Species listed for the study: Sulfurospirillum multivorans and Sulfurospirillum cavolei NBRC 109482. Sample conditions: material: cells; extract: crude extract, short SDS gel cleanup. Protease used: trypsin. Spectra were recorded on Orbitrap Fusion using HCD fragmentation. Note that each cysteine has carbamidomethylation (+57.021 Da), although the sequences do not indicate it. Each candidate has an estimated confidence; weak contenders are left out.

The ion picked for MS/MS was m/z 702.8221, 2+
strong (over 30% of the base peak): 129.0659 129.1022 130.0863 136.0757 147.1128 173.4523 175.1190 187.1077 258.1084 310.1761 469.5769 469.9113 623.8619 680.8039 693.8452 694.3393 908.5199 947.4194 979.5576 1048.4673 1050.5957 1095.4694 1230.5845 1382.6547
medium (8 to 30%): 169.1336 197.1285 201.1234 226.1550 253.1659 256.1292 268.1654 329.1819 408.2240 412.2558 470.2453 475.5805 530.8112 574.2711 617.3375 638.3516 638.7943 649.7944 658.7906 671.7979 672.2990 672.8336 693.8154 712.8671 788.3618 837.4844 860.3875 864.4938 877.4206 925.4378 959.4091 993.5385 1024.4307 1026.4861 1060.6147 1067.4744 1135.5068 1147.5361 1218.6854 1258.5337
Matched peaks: none made
Potential peptides: not identified